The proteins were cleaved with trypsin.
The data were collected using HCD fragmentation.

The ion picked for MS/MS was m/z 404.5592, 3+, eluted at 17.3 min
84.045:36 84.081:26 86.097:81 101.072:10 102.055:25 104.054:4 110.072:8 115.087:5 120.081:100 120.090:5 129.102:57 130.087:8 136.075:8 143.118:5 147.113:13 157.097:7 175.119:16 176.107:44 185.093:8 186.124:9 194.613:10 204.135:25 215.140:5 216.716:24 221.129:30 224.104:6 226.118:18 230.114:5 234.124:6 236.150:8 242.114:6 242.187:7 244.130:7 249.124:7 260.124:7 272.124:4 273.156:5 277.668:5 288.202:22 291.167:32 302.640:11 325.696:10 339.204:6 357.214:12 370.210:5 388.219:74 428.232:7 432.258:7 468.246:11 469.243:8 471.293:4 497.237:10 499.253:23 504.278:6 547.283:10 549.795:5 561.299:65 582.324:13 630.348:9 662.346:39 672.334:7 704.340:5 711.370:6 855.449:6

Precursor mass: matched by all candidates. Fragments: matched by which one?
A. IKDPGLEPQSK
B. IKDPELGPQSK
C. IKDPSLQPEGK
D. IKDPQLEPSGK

Option D: IKDPQLEPSGK.

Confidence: 99%
Ion assignments:
imm(E-H2O): 84.045
imm(K-NH3): 84.081
imm(L/I): 86.097
imm(Q): 101.072
imm(E): 102.055
y1-H2O: 129.102
y1-NH3: 130.087
y1: 147.113
y2-H2O: 186.124
y4++: 194.613
y2: 204.135
int. PSG-H2O: 224.104
int. PSG: 242.114
b2: 242.187
y3-H2O: 273.156
y3: 291.167
b3-H2O: 339.204
b3: 357.214
y4-H2O: 370.210
y4: 388.219
y8++: 428.232
int. PQLE: 468.246
int. KDPQ: 469.243
y5-H2O: 499.253
y10++: 549.795
b5: 582.324
y6: 630.348
y8: 855.449